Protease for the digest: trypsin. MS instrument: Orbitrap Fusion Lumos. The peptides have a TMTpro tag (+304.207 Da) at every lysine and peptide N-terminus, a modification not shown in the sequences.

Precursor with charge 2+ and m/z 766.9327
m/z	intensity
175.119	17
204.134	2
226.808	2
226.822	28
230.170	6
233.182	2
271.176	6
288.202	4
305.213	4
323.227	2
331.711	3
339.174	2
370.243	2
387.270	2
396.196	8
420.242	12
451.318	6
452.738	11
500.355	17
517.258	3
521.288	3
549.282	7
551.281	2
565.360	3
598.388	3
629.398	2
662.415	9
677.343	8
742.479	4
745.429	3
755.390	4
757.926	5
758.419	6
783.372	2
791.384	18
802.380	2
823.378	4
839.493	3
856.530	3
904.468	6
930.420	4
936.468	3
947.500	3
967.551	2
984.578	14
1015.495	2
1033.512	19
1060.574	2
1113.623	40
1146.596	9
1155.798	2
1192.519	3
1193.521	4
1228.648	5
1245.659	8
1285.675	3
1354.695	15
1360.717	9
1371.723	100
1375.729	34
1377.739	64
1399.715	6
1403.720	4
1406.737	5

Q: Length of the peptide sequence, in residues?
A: 10 residues in total.

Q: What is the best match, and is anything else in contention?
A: {"DEQNLELVLR": "almost certain"}

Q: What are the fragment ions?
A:
175.119 → y1
271.176 → y2-NH3
288.202 → y2
305.213 → tag ion
370.243 → y3-NH3
387.270 → y3
420.242 → b1
500.355 → y4
521.288 → a2
549.282 → b2
629.398 → y5
677.343 → b3
742.479 → y6
757.926 → precursor-H2O^2
758.419 → precursor-NH3^2
791.384 → b4
839.493 → y7-NH3
856.530 → y7
904.468 → b5
967.551 → y8-NH3
984.578 → y8
1015.495 → b6-H2O
1033.512 → b6
1113.623 → y9
1146.596 → b7
1228.648 → b8-NH3
1245.659 → b8